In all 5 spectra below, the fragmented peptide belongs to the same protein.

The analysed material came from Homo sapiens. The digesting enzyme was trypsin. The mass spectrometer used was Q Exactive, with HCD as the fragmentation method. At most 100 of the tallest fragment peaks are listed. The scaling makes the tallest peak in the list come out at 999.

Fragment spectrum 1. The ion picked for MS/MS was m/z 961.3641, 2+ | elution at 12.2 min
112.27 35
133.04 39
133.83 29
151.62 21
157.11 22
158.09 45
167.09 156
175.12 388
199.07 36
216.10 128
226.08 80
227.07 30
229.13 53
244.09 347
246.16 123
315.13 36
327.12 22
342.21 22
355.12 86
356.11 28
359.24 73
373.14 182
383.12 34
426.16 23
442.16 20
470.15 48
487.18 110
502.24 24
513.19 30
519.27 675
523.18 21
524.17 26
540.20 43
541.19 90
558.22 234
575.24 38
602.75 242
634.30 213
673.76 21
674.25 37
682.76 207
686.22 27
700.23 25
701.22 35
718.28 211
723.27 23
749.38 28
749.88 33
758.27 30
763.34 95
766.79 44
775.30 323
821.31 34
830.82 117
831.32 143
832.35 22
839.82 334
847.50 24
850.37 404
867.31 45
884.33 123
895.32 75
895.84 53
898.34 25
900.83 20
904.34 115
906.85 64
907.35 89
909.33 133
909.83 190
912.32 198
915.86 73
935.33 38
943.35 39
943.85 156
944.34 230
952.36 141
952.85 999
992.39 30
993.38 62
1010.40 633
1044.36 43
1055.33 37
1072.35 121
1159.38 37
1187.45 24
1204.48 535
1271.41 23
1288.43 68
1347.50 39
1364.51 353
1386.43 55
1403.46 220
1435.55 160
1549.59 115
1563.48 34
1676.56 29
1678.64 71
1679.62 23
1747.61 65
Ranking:
1) NEENAC[Carbamidomethyl]H[Carbamidomethyl]C[Carbamidomethyl]SEDC[Carbamidomethyl]LAR | 0.90
What each peak is: precursor-NH3++ at 952.85; y_4 at 519.27; y_8 at 1010.40; y_9 at 1204.48; y_7 at 850.37; y_1 at 175.12; y_10 at 1364.51; b_2 at 244.09; y_13++ at 839.82; y_12++ at 775.30; y_9++ at 602.75; b_5 at 558.22; b_11 at 1403.46; y_5 at 634.30; y_11++ at 718.28; y_10++ at 682.76; b_7 at 912.32; b_3 at 373.14; y_11 at 1435.55; y_13-NH3++ at 831.32; precursor-H2O++ at 952.36; a_2 at 216.10; y_2 at 246.16; a_7 at 884.33; b_8 at 1072.35; y_13-H2O++ at 830.82; y_14++ at 904.34; y_12 at 1549.59; b_4 at 487.18; y_6 at 763.34; b_5-NH3 at 541.19; b_3-H2O at 355.12; b_2-H2O at 226.08; y_3 at 359.24; y_13 at 1678.64; b_10 at 1288.43; b_14 at 1747.61; y_8-NH3 at 993.38; b_11-NH3 at 1386.43; y_2-NH3 at 229.13; b_4-NH3 at 470.15; y_1-NH3 at 158.09; y_12-NH3++ at 766.79; a_8 at 1044.36; b_5-H2O at 540.20; y_10-NH3 at 1347.50; imm C(cam) at 133.04; b_9 at 1159.38; b_8-NH3 at 1055.33; y_10-NH3++ at 674.25; internal-ENA at 315.13; b_6-NH3 at 701.22; b_12 at 1563.48; y_8-H2O at 992.39; b_2-NH3 at 227.07; b_13 at 1676.56; b_3-NH3 at 356.11; b_6-H2O at 700.23; y_4-NH3 at 502.24; y_9-NH3 at 1187.45; b_10-NH3 at 1271.41; y_1-H2O at 157.11; y_3-NH3 at 342.21; y_10-H2O++ at 673.76

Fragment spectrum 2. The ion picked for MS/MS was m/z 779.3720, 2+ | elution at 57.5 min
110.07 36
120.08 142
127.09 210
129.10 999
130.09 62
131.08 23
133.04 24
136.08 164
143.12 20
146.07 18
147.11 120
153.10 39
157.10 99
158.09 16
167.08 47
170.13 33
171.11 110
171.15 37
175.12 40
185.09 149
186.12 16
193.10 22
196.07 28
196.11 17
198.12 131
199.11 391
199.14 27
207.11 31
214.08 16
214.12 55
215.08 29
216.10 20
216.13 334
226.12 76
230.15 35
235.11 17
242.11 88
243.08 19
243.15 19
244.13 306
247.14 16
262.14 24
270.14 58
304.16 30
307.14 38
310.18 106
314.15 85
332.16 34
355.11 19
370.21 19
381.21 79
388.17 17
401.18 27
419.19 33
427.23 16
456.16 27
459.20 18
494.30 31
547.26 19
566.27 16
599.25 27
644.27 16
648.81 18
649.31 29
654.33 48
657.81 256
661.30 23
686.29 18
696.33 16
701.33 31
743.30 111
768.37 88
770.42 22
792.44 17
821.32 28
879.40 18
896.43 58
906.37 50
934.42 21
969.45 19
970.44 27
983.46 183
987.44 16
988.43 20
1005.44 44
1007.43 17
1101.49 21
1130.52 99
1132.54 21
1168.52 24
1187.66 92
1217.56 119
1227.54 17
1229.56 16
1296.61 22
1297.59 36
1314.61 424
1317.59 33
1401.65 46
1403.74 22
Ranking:
1) [Carbamidomethyl]-VSPSFSQNC[Carbamidomethyl]LAYK | 0.85
What each peak is: a_1 at 129.10; y_11 at 1314.61; a_2 at 216.13; b_2 at 244.13; y_11++ at 657.81; y_8 at 983.46; imm Y at 136.08; internal-SP at 185.09; imm F at 120.08; y_1 at 147.11; y_10 at 1217.56; y_2 at 310.18; b_1 at 157.10; y_6 at 768.37; internal-PSF-H2O at 314.15; y_3 at 381.21; b_2-H2O at 226.12; y_1-NH3 at 130.09; y_7 at 896.43; y_5 at 654.33; internal-SP-H2O at 167.08; y_12 at 1401.65; y_11-NH3 at 1297.59; internal-PSF at 332.16; internal-SPSF at 419.19; y_12++ at 701.33; internal-SF-CO at 207.11; y_4 at 494.30; imm C(cam) at 133.04; y_11-H2O at 1296.61; internal-SQ at 216.10; y_7-NH3 at 879.40; y_11-H2O++ at 648.81; internal-NC[Carbamidomethyl]LA at 459.20; internal-SF at 235.11; internal-NC[Carbamidomethyl]L at 388.17

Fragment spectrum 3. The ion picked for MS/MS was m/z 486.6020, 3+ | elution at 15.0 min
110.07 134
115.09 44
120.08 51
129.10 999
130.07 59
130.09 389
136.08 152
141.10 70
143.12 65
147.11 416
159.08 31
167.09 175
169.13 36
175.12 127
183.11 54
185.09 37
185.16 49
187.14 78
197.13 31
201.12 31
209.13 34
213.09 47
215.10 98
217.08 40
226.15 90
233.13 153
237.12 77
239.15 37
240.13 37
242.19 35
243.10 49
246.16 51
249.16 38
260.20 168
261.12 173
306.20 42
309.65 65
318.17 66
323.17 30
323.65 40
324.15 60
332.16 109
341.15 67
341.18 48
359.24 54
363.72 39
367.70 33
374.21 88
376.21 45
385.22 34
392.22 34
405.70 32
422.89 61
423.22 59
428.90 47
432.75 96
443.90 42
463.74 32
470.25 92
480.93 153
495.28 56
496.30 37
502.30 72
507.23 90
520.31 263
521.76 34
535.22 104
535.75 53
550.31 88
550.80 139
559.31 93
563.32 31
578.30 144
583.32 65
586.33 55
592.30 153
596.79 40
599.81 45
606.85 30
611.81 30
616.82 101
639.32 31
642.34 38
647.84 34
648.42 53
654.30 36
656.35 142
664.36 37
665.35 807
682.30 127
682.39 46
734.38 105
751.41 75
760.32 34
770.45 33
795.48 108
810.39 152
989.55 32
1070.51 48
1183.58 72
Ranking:
1) KPDQH[Carbamidomethyl]FKPYLK | 0.90
What each peak is: y_1-H2O at 129.10; y_10++ at 665.35; y_1 at 147.11; y_1-NH3 at 130.09; y_4 at 520.31; internal-PY at 261.12; y_2 at 260.20; precursor-NH3+++ at 480.93; internal-PY-CO at 233.13; b_6 at 810.39; imm Y at 136.08; b_10++ at 656.35; imm H at 110.07; internal-PDQH[Carbamidomethyl]F at 682.30; b_5++ at 332.16; y_6 at 795.48; internal-PDQH[Carbamidomethyl] at 535.22; y_9++ at 616.82; y_8++ at 559.31; b_2 at 226.15; internal-PYL at 374.21; y_4-H2O at 502.30; internal-PDQ at 341.15; b_3-NH3 at 324.15; y_7++ at 495.28; imm F at 120.08; b_3 at 341.18; internal-PD at 213.09; b_9++ at 599.81; y_10+++ at 443.90; b_5-NH3++ at 323.65; internal-PD-CO at 185.09; y_2-H2O at 242.19; b_10-NH3++ at 647.84; b_2-NH3 at 209.13; y_7 at 989.55; b_6++ at 405.70; b_3-H2O at 323.17

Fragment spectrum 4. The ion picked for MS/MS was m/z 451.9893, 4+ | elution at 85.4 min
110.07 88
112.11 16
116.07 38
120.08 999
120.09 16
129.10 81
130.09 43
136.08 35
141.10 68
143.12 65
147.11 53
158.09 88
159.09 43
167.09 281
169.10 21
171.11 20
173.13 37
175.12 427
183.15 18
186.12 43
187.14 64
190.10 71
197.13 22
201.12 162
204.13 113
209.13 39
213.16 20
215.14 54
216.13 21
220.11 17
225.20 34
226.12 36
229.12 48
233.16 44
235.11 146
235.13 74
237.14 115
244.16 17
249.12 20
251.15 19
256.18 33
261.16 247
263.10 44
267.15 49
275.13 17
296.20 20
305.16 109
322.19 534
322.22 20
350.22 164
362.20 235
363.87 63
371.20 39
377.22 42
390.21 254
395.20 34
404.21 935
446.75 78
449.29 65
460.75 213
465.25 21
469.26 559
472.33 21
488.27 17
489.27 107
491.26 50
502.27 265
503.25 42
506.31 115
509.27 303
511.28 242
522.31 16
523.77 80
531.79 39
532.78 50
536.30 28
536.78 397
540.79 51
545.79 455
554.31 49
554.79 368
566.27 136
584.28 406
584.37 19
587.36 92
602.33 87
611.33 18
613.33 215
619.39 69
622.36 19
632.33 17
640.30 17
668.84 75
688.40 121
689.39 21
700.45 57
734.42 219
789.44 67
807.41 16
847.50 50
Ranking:
1) VRDIEH[Carbamidomethyl]LTSLDFFR | 0.90
What each peak is: b_2-NH3++ at 120.08; b_6++ at 404.21; y_3 at 469.26; y_2 at 322.19; b_9-H2O++ at 545.79; y_1 at 175.12; y_4 at 584.28; b_9++ at 554.79; b_8-H2O++ at 502.27; b_8++ at 511.28; b_5 at 613.33; b_7++ at 460.75; internal-SL at 201.12; internal-DF-CO at 235.11; y_4-H2O at 566.27; y_2-NH3 at 305.16; imm H at 110.07; y_1-NH3 at 158.09; b_10-H2O++ at 602.33; b_11++ at 668.84; y_3++ at 235.13; internal-LT-CO at 187.14; internal-LT at 215.14; internal-DI at 229.12; internal-DF at 263.10; b_3 at 371.20; internal-SL-CO at 173.13; b_6-H2O++ at 395.20; b_2 at 256.18; internal-LT-H2O at 197.13; b_10++ at 611.33; b_6 at 807.41

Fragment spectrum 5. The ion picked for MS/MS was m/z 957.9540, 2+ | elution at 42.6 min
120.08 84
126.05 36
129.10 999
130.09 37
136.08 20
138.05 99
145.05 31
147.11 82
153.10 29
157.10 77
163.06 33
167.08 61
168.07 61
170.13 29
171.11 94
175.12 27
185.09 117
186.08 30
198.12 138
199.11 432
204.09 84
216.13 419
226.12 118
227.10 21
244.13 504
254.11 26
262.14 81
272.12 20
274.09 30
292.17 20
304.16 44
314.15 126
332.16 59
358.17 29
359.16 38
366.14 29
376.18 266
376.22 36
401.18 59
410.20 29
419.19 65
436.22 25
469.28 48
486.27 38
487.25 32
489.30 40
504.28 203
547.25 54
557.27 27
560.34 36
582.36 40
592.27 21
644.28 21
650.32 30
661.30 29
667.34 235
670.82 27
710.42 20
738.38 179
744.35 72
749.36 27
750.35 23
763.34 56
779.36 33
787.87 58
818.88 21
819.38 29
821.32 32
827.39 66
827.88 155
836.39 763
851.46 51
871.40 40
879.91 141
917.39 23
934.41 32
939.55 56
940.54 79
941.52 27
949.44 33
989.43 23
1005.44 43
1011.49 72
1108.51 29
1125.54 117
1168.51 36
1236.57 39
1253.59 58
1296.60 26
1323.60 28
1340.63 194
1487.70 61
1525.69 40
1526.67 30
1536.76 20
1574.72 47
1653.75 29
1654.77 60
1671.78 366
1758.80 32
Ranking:
1) [Carbamidomethyl]-VSPSFSQNC[Carbamidomethyl]LAYKNDK | 0.85
What each peak is: a_1 at 129.10; y_14++ at 836.39; b_2 at 244.13; a_2 at 216.13; y_14 at 1671.78; y_3 at 376.18; y_5 at 667.34; y_4 at 504.28; y_11 at 1340.63; y_6 at 738.38; y_14-NH3++ at 827.88; y_15++ at 879.91; internal-PSF-H2O at 314.15; b_2-H2O at 226.12; internal-SP at 185.09; y_9 at 1125.54; imm F at 120.08; y_1 at 147.11; y_2 at 262.14; b_1 at 157.10; y_12++ at 744.35; y_8 at 1011.49; b_14++ at 827.39; internal-SPSF at 419.19; y_12 at 1487.70; internal-SP-H2O at 167.08; internal-PSF at 332.16; y_10 at 1253.59; y_13++ at 787.87; internal-PSFSQ at 547.25; y_7 at 851.46; y_13 at 1574.72; y_15-NH3++ at 871.40; y_10-NH3 at 1236.57; y_4-H2O at 486.27; y_3-NH3 at 359.16; y_1-NH3 at 130.09; precursor-NH3++ at 949.44; y_13-NH3++ at 779.36; y_4-NH3 at 487.25; y_15 at 1758.80; y_5-NH3 at 650.32; y_9-NH3 at 1108.51; b_14-NH3++ 13C at 819.38; internal-PSFSQN at 661.30; y_3-H2O at 358.17; b_4-H2O at 410.20; y_11-NH3 at 1323.60; y_11++ at 670.82; b_5-H2O at 557.27; internal-SPS-H2O at 254.11; b_14-NH3++ at 818.88; internal-YK at 292.17; imm Y at 136.08; internal-SPS at 272.12

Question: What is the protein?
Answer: Autotaxin (ENPP2, Q13822).

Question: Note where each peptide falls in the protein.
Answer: NEENACHCSEDCLAR (113-127), KPDQHFKPYLK (416-426), VSPSFSQNCLAYK (659-671), VSPSFSQNCLAYKNDK (659-674), VRDIEHLTSLDFFR (827-840).

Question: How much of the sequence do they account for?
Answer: The peptides cover 56 of the 863 residues, i.e. 6%.